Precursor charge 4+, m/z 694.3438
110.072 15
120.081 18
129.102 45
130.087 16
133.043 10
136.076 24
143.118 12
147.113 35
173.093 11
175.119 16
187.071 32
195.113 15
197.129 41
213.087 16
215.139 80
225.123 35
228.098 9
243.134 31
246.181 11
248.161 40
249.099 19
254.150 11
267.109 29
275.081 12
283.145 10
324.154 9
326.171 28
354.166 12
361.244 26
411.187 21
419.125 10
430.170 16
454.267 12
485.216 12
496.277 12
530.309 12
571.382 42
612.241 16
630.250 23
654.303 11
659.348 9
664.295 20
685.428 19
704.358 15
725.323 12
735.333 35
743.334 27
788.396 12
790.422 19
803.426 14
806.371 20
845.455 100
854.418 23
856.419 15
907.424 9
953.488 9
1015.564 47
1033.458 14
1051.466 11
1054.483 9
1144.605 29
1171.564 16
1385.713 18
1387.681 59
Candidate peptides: {"EHYAEIISEVKPDIVSGTAAC[+57.0215]EEVK": 0.99}
PTMs: carbamidomethylation on C21 | Calculated monoisotopic mass: 2773.3480 Da | Error: -0.7 ppm | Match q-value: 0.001 | Stretches of unproven order: E1-H2, A4-E5, S8-V10, K11-V15, S16-G17, C21-E23
Fragment matches: imm(H) 110.072 | y1-H2O 129.102 | y1-NH3 130.087 | imm(C(cam)) 133.043 | imm(Y) 136.076 | y1 147.113 | y2 246.181 | b2-H2O 249.099 | b2 267.109 | internal-PDI 326.171 | internal-C[+57.0215]EE 419.125 | b3 430.170 | internal-EVKP 454.267 | b5-H2O 612.241 | b5 630.250 | y5 664.295 | b20+++ 704.358 | b6-H2O 725.323 | y6 735.333 | b6 743.334 | y7 806.371 | b7 856.419 | y8 907.424 | y10-H2O 1033.458 | y10 1051.466 | b9-H2O 1054.483 | b10 1171.564 | precursor++ 1387.681

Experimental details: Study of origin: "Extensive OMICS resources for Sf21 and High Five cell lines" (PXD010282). The study covers Spodoptera frugiperda and Trichoplusia ni. Conditions of this sample: strain: Sf21; material: cells; extract: tryptic peptides, high pH reversed-phase prefractionated; method: MaxQuant Andromeda peak list, HCD FTMS. Proteins were proteolysed with trypsin. Peaks come from MaxQuant's processed lists, in which most multiply charged fragments are given as 1+.